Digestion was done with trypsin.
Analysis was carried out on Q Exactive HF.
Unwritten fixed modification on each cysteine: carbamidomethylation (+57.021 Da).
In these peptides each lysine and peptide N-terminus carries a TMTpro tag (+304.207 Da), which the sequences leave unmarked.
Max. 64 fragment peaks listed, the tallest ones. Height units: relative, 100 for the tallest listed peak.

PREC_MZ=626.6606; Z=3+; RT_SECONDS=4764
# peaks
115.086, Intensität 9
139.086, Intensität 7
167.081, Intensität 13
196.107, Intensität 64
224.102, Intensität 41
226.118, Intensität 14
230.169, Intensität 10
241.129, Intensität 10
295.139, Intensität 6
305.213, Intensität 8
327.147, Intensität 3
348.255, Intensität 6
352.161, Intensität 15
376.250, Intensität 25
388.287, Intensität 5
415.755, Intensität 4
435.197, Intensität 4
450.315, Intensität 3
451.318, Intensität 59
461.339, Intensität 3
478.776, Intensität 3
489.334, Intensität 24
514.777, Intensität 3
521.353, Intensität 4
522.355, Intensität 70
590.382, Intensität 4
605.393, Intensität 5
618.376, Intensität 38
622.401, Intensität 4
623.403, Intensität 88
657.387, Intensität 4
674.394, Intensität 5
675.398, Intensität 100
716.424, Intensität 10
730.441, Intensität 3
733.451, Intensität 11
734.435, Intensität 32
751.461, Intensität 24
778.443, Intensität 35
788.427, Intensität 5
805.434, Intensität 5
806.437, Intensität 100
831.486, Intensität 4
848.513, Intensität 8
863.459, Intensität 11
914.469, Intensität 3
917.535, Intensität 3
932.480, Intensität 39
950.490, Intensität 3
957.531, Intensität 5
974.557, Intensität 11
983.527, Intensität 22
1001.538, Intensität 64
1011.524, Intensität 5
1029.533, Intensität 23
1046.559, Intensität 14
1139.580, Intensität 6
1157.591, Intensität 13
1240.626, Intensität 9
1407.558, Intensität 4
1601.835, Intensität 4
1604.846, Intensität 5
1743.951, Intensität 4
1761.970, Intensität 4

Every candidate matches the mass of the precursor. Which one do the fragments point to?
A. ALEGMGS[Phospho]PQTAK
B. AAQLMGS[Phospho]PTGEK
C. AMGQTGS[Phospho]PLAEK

A, peptide ALEGMGS[Phospho]PQTAK. The b and y ions that match come to 11 for A, 2 for B and 3 for C.

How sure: 0.99
Matched peaks:
226.118 → internal PQ
305.213 → whole tag
348.255 → a1
376.250 → b1
415.755 → y5-H2O++
451.318 → y1
461.339 → a2
489.334 → b2
522.355 → y2
590.382 → a3
605.393 → y3-H2O
618.376 → b3
623.403 → y3
657.387 → b4-H2O
675.398 → b4
733.451 → y4-H2O
734.435 → y4-NH3
751.461 → y4
778.443 → a5
788.427 → b5-H2O
806.437 → b5
831.486 → y5-NH3
848.513 → y5
863.459 → b6
917.535 → y6-H3PO4
932.480 → b7-H3PO4
974.557 → y7-H3PO4
1029.533 → b8-H3PO4
1157.591 → b9-H3PO4